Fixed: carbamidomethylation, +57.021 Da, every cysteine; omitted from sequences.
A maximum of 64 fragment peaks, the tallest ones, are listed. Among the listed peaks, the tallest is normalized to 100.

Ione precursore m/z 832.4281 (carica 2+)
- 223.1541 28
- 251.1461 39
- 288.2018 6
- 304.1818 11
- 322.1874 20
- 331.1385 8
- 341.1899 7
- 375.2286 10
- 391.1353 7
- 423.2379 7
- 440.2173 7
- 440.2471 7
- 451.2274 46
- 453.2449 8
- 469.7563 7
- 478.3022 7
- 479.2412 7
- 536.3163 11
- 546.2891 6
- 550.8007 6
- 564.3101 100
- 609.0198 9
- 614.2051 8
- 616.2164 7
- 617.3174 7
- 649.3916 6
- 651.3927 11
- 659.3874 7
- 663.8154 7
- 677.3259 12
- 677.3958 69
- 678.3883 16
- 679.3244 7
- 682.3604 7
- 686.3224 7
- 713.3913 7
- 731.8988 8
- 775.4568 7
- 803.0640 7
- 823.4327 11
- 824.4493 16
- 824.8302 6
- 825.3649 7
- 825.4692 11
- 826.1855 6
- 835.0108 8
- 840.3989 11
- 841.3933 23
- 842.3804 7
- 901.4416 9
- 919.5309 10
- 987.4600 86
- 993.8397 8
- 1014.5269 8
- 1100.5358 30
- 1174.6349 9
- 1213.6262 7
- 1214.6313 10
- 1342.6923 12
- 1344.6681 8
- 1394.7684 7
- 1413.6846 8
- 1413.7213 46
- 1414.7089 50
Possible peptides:
1) HIAELIFYMEELR (99%)
Elemental formula: C77H118N18O21S; Theoretical neutral mass: 1662.8440 Da; Mass error: -1.4 ppm; Bonds covered: 9 of 12; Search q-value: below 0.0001; Protein: Nck-associated protein 1 (NCKAP1, Q9Y2A7); Location: 404-416
Assigned peaks: 564.3101: b5, 987.4600: y7, 677.3958: b6, 451.2274: b4, 1413.7213: y11, 251.1461: b2, 1100.5358: y8, 223.1541: a2, 322.1874: b3, 1342.6923: y10, 677.3259: y5, 536.3163: a5, 823.4327: p-H2O++, 304.1818: b3-H2O, 840.3989: y6, 1214.6313: y9 isotope, 659.3874: b6-H2O, 1213.6262: y9, 546.2891: y4, 288.2018: y2

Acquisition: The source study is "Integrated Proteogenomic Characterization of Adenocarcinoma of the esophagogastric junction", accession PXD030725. The sample was taken from Homo sapiens. Sample details: material: esophagogastric junction tissue. Digestion of the proteins employed trypsin. Tandem mass spectra were obtained on autoflex.